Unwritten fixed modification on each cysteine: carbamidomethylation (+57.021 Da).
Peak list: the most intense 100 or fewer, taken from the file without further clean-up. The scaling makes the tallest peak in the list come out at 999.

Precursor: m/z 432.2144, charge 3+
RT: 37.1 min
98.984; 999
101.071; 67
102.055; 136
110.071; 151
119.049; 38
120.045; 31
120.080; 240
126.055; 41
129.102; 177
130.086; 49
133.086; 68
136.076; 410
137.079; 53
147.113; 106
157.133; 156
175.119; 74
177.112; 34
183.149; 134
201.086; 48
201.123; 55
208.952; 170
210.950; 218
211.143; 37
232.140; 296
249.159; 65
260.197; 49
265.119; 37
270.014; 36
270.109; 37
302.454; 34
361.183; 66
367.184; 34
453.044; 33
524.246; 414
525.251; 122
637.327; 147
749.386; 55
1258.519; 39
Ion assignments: immonium Q 101.071, a1+ 102.055, immonium Y 136.076, immonium Y 13C 137.079, y1+ 175.119, y2+ 232.140, b3-H2O+ 270.109, y3+ 361.183, y4+ 524.246, y4+ 13C 525.251, y5+ 637.327
Proposed peptide: ESAEQLLYEGR
Estimated probability: 99%
Modified residues: none | Chemical formula: C55H87N15O21 | Bond coverage: 5 of 10 | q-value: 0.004 | Source protein: Tol-Pal system protein TolB (tolB, O25751) | Precursor neutral mass: 1293.621 Da | Order not shown by the fragments: E1-L6

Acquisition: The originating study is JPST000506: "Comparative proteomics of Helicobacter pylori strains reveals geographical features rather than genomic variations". Experimental condition: organism: Helicobacter pylori. Enzymatic digestion was performed using trypsin.